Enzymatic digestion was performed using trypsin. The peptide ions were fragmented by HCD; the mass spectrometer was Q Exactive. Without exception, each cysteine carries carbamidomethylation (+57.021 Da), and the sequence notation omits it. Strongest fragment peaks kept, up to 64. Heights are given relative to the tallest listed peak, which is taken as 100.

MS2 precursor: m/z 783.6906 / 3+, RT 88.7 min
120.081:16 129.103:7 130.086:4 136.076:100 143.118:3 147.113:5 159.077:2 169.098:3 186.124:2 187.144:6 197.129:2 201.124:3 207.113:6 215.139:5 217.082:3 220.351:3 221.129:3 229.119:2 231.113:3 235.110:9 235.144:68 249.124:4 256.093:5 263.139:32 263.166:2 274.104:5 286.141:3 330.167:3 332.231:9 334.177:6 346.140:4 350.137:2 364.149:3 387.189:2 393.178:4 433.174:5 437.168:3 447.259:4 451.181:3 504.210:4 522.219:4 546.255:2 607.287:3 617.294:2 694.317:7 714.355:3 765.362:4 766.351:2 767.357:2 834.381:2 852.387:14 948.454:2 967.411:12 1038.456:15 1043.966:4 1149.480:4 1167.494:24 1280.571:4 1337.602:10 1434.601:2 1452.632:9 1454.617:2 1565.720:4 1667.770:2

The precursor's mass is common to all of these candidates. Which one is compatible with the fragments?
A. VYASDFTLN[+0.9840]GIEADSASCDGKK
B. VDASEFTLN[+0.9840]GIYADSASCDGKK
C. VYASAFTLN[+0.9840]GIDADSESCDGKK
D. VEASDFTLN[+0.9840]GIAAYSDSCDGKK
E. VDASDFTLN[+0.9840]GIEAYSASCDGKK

It's A: VYASDFTLN[+0.9840]GIEADSASCDGKK. Count the b and y ions that match: 17 for A, 10 for B, 8 for C, 7 for D and 8 for E.

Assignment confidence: secure, 99%
Fragment assignments:
- 136.076: immonium Y
- 235.144: a2
- 263.139: b2
- 1167.494: y11
- 120.081: immonium F
- 1038.456: y10
- 852.387: y8
- 967.411: y9
- 1337.602: y13
- 235.110: internal-YA
- 1452.632: y14
- 332.231: y3
- 694.317: y6
- 129.103: y1-H2O
- 187.144: internal-TL-CO
- 207.113: internal-YA-CO
- 334.177: b3
- 256.093: internal-ASD-H2O
- 215.139: internal-TL
- 274.104: internal-ASD
- 147.113: y1
- 346.140: internal-DFT-H2O
- 249.124: internal-FT
- 1565.720: y15
- 130.086: y1-NH3
- 1280.571: y12
- 447.259: y4
- 1043.966: y20^2
- 765.362: y7
- 1149.480: y11-H2O
- 231.113: internal-FT-H2O
- 221.129: internal-FT-CO
- 607.287: y5
- 364.149: internal-DFT
- 286.141: internal-LN[+0.9840]G
- 330.167: internal-TLN[+0.9840]
- 451.181: internal-SDFT
- 437.168: internal-YASD
- 201.124: internal-LN[+0.9840]-CO
- 1434.601: y14-H2O
- 766.351: b7-H2O
- 159.077: internal-AS
- 834.381: y8-H2O
- 186.124: internal-GK
- 197.129: internal-TL-H2O
- 229.119: internal-LN[+0.9840]
- 350.137: internal-SDF
- 387.189: internal-TLN[+0.9840]G